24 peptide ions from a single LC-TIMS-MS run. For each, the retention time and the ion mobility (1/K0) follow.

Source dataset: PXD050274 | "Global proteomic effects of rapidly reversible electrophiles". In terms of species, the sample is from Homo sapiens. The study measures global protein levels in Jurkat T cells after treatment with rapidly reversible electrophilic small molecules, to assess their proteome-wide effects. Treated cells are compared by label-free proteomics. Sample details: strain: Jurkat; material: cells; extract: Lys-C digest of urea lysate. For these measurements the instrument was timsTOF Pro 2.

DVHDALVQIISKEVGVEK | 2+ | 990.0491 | 43.1 min | 1.258
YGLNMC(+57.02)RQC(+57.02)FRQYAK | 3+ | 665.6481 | 25.3 min | 0.905
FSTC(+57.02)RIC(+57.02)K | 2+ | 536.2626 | 17.2 min | 0.865
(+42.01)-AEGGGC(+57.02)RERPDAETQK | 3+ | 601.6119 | 14.3 min | 0.810
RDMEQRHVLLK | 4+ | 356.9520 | 16.2 min | 0.710
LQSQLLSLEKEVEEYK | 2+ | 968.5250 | 38.9 min | 1.225
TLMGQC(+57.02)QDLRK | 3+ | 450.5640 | 20.1 min | 0.744
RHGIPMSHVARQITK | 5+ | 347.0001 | 16.7 min | 0.726
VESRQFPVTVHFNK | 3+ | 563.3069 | 26.7 min | 0.863
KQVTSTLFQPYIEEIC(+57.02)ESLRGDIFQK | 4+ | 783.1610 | 50.0 min | 1.017
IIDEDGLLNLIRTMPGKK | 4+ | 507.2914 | 41.8 min | 0.793
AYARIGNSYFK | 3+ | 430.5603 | 24.8 min | 0.761
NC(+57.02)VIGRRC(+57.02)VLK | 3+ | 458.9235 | 18.3 min | 0.756
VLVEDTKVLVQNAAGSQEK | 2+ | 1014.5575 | 29.2 min | 1.222
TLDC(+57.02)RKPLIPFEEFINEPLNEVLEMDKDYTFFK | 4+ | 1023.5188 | 54.1 min | 1.111
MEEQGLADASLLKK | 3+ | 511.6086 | 27.8 min | 0.833
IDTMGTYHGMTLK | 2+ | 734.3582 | 27.1 min | 1.046
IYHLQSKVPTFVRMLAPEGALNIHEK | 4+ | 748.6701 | 36.0 min | 1.001
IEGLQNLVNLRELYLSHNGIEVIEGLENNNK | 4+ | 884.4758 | 47.0 min | 1.092
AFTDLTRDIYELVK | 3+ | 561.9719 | 46.4 min | 0.804
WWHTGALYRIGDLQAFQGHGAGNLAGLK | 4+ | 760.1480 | 38.5 min | 1.001
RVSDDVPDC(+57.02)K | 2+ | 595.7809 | 15.7 min | 0.881
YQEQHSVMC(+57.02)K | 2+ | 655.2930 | 15.1 min | 0.928
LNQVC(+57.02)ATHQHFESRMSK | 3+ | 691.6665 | 17.8 min | 0.921